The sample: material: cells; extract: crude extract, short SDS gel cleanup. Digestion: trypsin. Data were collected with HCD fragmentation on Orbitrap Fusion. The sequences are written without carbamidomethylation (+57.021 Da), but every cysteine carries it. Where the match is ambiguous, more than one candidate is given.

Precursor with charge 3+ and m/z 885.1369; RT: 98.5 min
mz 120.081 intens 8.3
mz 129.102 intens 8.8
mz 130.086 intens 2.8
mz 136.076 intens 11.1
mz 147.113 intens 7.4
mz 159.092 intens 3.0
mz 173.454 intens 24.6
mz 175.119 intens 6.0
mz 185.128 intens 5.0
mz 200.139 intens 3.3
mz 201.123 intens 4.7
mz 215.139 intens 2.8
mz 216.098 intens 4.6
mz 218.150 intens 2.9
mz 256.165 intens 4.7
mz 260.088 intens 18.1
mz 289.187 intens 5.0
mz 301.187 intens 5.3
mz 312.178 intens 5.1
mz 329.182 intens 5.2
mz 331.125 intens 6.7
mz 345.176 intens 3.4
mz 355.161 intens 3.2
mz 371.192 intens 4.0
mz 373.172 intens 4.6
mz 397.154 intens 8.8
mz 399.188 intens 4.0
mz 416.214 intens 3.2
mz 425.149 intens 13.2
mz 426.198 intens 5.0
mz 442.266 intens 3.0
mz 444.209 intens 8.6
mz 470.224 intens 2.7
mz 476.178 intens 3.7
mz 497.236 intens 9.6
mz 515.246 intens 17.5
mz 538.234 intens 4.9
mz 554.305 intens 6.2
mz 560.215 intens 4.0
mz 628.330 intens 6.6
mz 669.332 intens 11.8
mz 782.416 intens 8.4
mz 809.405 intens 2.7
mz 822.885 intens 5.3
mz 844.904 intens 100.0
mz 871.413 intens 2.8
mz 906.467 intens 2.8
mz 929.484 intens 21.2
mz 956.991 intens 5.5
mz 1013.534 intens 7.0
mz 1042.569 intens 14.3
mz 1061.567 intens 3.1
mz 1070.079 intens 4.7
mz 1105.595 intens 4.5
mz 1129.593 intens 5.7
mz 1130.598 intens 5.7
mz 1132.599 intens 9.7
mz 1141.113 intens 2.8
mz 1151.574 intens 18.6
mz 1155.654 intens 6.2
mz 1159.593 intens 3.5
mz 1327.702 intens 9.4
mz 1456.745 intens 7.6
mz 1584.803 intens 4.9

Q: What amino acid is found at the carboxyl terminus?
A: R, that is, arginine.

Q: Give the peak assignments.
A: 175.12 y1 +R | 312.18 y2 +H | 554.31 y4 +EI | 669.33 y5 +D | 782.42 y6 +I | 929.48 y7 +F | 1042.57 y8 +L | 1155.65 y9 +I | 1327.70 y11 +GD | 1456.75 y12 +E | 1584.80 y13 +Q | 906.47 y15^2 +NL | 956.99 y16^2 +T | 1013.53 y17^2 +L | 1070.08 y18^2 +I | 1105.60 y19^2 +A | 1141.11 y20^2 +A | 260.09 b3 +SGD | 373.17 b4 +L | 444.21 b5 +A | 515.25 b6 +A | 628.33 b7 +I | 1061.57 y18-NH3^2 | 1132.60 y20-NH3^2 | 355.16 b4-H2O | 426.20 b5-H2O | 497.24 b6-H2O | 345.18 a4 | 416.21 a5 | 185.13 internal LA | 215.14 internal LT | 216.10 internal TN | 256.17 internal LAA | 329.18 internal LTN | 371.19 internal LQE | 442.27 internal ILTN | 120.08 imm(F)

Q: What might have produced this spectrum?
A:
1. SGDLAAILTNLQEGDILFIDEIHR, confident, 99%

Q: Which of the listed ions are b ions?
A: b3, b4, b5, b6 and b7.

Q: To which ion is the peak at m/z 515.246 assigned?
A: The identity of the m/z 515.246 peak is b6: the first 6 residues (SGDLAA), charge 1+.

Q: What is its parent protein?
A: Holliday junction branch migration complex subunit RuvB (ruvB, A0AA86ALS4, Sulfurospirillum multivorans), residues 91 to 114.